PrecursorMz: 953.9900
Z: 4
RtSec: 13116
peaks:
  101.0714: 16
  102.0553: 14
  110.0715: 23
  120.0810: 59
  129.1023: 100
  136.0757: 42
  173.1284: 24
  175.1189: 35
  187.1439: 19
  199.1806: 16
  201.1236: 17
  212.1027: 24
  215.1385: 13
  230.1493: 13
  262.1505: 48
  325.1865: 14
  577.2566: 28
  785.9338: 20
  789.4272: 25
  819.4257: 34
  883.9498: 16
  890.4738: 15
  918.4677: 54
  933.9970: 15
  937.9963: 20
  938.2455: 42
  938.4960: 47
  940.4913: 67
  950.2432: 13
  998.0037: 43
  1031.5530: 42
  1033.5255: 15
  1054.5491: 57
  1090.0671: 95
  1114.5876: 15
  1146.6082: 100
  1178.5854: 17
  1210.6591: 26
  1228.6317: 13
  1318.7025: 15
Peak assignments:
175.1189: y1
262.1505: y2
577.2566: y5
1033.5255: y9
819.4257: y14^2
883.9498: y15^2
940.4913: y16^2
998.0037: y17^2
1054.5491: y18^2
1090.0671: y19^2
1146.6082: y20^2
1210.6591: y21^2
789.4272: b6
918.4677: b7
1031.5530: b8
1178.5854: b9
1114.5876: b9-CH4SO
1228.6317: b10-CH4SO
199.1806: a2
890.4738: a7
937.9963: precursor-CH4SO^4
187.1439: TL-CO internal
215.1385: TL internal
230.1493: TK internal
101.0714: imm Q
102.0553: imm E
136.0757: imm Y
938.2455: precursor-CH4SO^4 13C
938.4960: precursor-CH4SO^4 13C2
Peptide matches: {"LLRDYQELM(ox)NTKLALDLEIATYRTLLEGEESR": 0.90}
Formula: C166H274N44O56S
Calculated monoisotopic mass: 3811.9666 Da
Precursor error: -9.4 ppm
Backbone bonds with an ion: 16 of 31
Protein: Keratin, type II cytoskeletal 1 (KRT1, P04264)
Position in protein: 461-492
Protein's organism: Homo sapiens

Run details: Derived from Homo sapiens. Experimental condition: material: peripheral blood mononuclear cells; treatment: untreated control; extract: nuclear proteins; method: Q Exactive LC-MS/MS. Enzyme: trypsin. The method of fragmentation was HCD.